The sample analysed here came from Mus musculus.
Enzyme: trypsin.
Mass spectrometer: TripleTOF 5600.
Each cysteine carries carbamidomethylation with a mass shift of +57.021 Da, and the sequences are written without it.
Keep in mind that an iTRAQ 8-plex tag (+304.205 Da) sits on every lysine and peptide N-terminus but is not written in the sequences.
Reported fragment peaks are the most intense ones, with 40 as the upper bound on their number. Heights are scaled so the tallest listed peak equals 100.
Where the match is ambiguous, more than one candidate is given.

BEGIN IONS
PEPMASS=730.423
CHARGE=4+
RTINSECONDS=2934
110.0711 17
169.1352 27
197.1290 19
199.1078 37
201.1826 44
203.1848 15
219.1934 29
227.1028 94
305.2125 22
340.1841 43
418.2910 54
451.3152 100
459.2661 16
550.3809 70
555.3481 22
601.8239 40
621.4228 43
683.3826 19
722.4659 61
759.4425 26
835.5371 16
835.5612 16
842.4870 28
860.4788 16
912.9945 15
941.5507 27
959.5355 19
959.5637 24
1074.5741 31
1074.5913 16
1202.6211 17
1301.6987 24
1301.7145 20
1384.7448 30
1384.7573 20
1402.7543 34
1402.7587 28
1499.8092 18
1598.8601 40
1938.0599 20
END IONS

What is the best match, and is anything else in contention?
  IHGFTVNQVTPVPELFLTAVK: 0.99

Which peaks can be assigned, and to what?
110.0711 immonium H, 197.1290 internal PV, 199.1078 internal TP, 227.1028 internal PE, 305.2125 tag ion, 340.1841 internal PEL, 418.2910 b1, 451.3152 y1, 550.3809 y2, 555.3481 b2, 621.4228 y3, 722.4659 y4, 759.4425 b4, 835.5612 y5, 842.4870 b5-18, 860.4788 b5, 941.5507 b6-18, 959.5637 b6, 1384.7573 b10-17

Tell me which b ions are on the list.
b1, b2, b4, b5 and b6.

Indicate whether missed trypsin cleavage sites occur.
It has none.

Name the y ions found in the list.
y1, y2, y3, y4 and y5.

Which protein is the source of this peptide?
Presequence protease, mitochondrial (Pitrm1, Q8K411), residues 46 to 66.